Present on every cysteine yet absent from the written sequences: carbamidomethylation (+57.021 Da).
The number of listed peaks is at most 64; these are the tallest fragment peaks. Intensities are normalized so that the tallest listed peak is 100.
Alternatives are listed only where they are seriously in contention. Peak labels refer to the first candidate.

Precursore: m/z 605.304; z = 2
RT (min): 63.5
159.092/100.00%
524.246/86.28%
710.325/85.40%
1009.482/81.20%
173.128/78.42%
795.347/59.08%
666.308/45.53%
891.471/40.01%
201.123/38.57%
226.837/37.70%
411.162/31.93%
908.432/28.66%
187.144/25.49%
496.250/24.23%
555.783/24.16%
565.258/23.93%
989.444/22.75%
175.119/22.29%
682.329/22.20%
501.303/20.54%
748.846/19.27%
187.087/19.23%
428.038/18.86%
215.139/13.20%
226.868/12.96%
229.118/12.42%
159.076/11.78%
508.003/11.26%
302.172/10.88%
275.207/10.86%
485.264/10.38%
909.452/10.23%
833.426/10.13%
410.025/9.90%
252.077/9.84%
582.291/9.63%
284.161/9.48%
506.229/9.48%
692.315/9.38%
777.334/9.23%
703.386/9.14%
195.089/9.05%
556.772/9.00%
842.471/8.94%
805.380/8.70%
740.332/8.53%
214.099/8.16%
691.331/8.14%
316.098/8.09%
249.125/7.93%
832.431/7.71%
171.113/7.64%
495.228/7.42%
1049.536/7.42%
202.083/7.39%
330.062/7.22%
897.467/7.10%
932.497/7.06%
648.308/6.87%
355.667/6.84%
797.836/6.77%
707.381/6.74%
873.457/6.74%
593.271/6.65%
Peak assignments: 173.128 [a2], 175.119 [y1], 201.123 [b2], 284.161 [b3-18], 302.172 [b3], 565.258 [y5], 666.308 [y6], 777.334 [y7-18], 795.347 [y7], 908.432 [y8], 1009.482 [y9]
Matches:
#1 TVTLETGMMAR [near certain, 99%]
Modifications: none | Elemental formula: C49H88N14O17S2 | Monoisotopic mass: 1208.5893 Da | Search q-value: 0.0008 | Protein: Polyribonucleotide nucleotidyltransferase (pnp, Q8X9M3) | Protein positions: 15-25 | Neutral mass: 1208.593 Da | Specificity: one end was not made by the enzyme

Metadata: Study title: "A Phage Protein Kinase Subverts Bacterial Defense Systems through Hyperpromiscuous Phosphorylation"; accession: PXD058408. The sample analysed here came from Escherichia coli. Recorded for this sample: material: cells. Digestion: trypsin. Fragmented by HCD.